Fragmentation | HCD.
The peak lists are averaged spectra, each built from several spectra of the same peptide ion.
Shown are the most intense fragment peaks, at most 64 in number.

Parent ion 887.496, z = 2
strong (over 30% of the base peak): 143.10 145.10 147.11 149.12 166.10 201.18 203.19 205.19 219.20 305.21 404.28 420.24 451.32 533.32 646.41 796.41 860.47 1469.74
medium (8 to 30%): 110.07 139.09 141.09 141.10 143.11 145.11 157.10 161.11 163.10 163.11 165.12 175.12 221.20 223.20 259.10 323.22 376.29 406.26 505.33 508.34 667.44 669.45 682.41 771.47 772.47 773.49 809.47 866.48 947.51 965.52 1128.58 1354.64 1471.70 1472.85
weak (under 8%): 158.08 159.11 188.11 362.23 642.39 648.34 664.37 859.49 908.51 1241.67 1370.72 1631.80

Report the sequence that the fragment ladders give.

The 2+ precursor at m/z 887.496 corresponds to a neutral mass of 1772.977 Da.

y ions in order from the C-terminus, measured from water plus a proton (19.018):
y1 451.32: +432.30 = K(+304.21)
y2 508.34: +57.02 = G
y4 682.41: +174.07 = a gap consistent with S + S
y6 908.51: +226.10 = possibly E + P
y7 965.52: +57.01 = G
y8 1128.58: +163.06 = Y
y9 1241.67: +113.09 = L/I
y10 1370.72: +129.05 = E
Remainder from the last y ion to MH+: 403.26 = V with the terminal +304.21

b series, read from the N-terminus, starting from a proton (1.007):
b1 404.28: +403.27 = V with the terminal +304.21
b2 533.32: +129.04 = E
b3 646.41: +113.09 = L/I
b4 809.47: +163.06 = Y
b5 866.48: +57.01 = G

These singly charged ions give only part of the sequence: [+304.2054]-VELYG[226.10][174.07]GK[+304.2054]. L = Leu or Ile.

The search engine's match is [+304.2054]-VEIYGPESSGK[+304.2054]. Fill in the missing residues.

226.10: PE, 226.095 by calculation
174.07: SS, 174.064 by calculation
Its calculated mass is 1772.977 Da, and the precursor gives 1772.977.

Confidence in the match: very high, 99%
Marked peaks: b2 = 533.32 | b1 = 404.28 | y1 = 451.32 | cleaved tag = 305.21 | b3 = 646.41 | y7 = 965.52 | a2 = 505.33 | b4 = 809.47 | y8 = 1128.58 | b5 = 866.48 | y2 = 508.34 | y4 = 682.41 | a1 = 376.29 | y7-H2O = 947.51 | y10 = 1370.72 | y6 = 908.51 | y9 = 1241.67